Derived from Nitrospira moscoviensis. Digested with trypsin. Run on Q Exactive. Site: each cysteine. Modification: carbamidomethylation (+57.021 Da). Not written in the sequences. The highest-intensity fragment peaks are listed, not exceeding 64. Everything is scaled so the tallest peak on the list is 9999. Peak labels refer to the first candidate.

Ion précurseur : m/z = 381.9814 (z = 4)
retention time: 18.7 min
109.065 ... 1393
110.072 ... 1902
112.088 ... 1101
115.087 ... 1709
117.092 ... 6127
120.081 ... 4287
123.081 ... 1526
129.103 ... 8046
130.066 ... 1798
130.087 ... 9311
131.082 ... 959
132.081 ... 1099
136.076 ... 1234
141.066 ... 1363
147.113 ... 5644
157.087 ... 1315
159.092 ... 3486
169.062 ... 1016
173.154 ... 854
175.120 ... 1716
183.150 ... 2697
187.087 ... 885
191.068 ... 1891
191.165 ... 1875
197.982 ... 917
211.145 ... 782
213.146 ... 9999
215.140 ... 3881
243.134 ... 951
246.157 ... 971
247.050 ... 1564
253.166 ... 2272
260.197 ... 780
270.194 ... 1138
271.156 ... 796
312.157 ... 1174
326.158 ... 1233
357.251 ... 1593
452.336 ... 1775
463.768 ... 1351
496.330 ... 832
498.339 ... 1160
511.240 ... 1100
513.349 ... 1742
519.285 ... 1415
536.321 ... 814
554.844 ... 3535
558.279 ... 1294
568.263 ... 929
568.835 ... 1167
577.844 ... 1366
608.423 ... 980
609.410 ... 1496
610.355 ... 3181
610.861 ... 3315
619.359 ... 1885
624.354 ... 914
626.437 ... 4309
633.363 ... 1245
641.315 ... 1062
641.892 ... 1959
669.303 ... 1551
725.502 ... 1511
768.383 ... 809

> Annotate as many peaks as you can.
112.088 imm. R-17 | 129.103 y(1)-18 | 130.087 y(1)-17 | 147.113 y(1) | 159.092 imm. W | 215.140 a(2) | 243.134 b(2) | 260.197 y(2) | 357.251 y(3) | 496.330 y(4)-17 | 513.349 y(4) | 609.410 y(5)-17 | 624.354 b(11)-18(2+) | 626.437 y(5) | 633.363 b(11)(2+) | 641.892 y(11)(2+) | 725.502 y(6)

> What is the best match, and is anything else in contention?
#1 IEGWRGTVIRPIK, almost certain

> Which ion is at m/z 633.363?
Peak m/z 633.363 -> b(11)(2+): the first 11 residues (IEGWRGTVIRP), charge 2+.